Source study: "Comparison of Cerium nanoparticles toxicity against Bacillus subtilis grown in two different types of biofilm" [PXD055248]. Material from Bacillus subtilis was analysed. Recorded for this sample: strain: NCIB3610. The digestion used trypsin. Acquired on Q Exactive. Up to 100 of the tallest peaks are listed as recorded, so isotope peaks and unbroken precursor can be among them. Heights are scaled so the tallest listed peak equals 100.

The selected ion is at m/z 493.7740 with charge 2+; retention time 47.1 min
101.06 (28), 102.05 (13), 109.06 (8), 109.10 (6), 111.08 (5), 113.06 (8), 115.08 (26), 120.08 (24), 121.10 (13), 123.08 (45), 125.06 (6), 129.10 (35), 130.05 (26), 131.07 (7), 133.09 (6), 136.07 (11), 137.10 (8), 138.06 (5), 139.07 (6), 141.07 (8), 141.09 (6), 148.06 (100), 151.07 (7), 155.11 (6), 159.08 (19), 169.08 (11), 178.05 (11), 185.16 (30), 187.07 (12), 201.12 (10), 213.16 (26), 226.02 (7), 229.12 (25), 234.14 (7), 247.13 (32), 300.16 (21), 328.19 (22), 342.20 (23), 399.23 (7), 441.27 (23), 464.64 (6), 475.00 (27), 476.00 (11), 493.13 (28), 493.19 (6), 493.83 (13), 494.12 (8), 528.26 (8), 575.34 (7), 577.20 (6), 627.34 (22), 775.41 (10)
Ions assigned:
148.06	y1 +E
247.13	y2 +V
187.07	b2 +GE
300.16	b3 +I
399.23	b4 +V
528.26	b5 +E
627.34	b6 +V
130.05	y1-H2O
229.12	y2-H2O
342.20	y3-H2O
441.27	y4-H2O
159.08	a2
185.16	internal IV-CO
213.16	internal IV
328.19	internal VEV
102.05	E immonium
Top candidate: GEIVEVLVE (confidence 99%)
Modified residues: none
Elemental formula: C44H75N9O16
Share of listed intensity explained: 48%
From protein: Biotin carboxyl carrier protein of acetyl-CoA carboxylase (accB, P49786)
Residues: 134-142
Organism: Bacillus subtilis
Precursor neutral mass: 985.533 Da
Peptide ends: one end was not made by the enzyme